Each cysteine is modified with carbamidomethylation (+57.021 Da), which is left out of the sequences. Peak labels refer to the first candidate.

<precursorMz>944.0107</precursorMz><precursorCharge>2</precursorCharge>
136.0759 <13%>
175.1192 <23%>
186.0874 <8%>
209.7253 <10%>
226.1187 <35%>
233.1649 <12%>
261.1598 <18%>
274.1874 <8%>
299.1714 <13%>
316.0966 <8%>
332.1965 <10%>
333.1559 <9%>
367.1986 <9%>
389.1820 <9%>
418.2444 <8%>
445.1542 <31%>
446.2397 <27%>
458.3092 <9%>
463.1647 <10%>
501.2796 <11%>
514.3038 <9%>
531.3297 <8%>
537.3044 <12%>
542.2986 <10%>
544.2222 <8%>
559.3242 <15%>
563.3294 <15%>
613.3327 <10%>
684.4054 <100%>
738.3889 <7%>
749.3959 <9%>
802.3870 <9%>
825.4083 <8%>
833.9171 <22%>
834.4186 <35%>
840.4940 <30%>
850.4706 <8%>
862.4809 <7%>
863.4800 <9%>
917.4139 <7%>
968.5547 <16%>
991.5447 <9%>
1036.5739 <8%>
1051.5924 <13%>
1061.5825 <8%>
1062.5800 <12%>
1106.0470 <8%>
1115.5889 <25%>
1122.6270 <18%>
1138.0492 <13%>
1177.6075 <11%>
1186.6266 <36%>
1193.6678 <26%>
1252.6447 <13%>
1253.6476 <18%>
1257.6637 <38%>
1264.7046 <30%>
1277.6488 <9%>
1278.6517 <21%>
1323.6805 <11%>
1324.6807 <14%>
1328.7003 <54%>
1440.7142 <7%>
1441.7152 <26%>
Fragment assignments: 175.12 -> y1; 186.09 -> int(AN); 233.16 -> a2; 261.16 -> b2; 274.19 -> y2; 299.17 -> int(ANI); 332.20 -> b3; 333.16 -> int(FAN); 418.24 -> a4; 446.24 -> b4; 458.31 -> y4; 531.33 -> a5; 542.30 -> b5-17; 559.32 -> b5; 613.33 -> b6-17; 684.41 -> y6; 840.49 -> y8; 968.55 -> y9; 1051.59 -> y10-64; 1115.59 -> y10; 1122.63 -> y11-64; 1186.63 -> y11; 1193.67 -> y12-64; 1257.66 -> y12; 1264.70 -> y13-64; 1328.70 -> y13
Hits: {"LFANIAAAM(ox)QGVPEAIVR": 0.99}
Modifications: oxidation on M9
Calculated mass: 1886.0084 Da
Cleavages seen: 13 of 17
Species: Cupriavidus necator
Stretches of unproven order: L1-F2, G11-V12, P13-E14, A15-I16

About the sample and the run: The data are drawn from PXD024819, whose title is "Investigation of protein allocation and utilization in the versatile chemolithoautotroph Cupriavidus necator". Biological source: Cupriavidus necator H16. The sample was digested using trypsin. Spectra from Q Exactive HF, fragmentation method HCD.